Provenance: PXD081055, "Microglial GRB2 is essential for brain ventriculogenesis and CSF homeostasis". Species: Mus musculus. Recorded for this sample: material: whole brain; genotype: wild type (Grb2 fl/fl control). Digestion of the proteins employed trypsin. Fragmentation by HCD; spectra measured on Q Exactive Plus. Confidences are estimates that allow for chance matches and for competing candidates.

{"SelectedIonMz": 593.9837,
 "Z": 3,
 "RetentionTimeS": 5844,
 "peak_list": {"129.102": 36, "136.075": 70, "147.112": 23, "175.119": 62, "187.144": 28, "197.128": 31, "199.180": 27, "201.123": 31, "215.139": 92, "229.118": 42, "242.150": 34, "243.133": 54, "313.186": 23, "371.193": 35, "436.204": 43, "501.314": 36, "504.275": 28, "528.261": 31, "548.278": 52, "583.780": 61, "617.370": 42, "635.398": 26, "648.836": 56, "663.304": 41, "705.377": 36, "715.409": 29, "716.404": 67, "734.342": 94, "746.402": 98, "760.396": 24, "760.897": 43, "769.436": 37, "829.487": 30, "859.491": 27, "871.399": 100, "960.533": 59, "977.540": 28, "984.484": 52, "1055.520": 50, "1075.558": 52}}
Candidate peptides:
1) LEQLLQALHADSQASR	0.99
Mods: none | Monoisotopic mass: 1778.9275 Da | Error: +1.0 ppm | Intensity explained: 54% | Backbone bonds with an ion: 10 of 15 | Organism: Mus musculus | Neutral mass: 1778.929 Da
Peak labels: 175.119 [y1], 215.139 [a2], 242.150 [int. QL], 243.133 [b2], 313.186 [int. LQA], 371.193 [b3], 436.204 [y8²⁺], 528.261 [y10²⁺], 548.278 [y5], 583.780 [y11-NH3²⁺], 648.836 [y12²⁺], 663.304 [y6], 705.377 [y13²⁺], 734.342 [y7], 760.396 [y14-H2O²⁺], 760.897 [y14-NH3²⁺], 871.399 [y8], 984.484 [y9], 1055.520 [y10]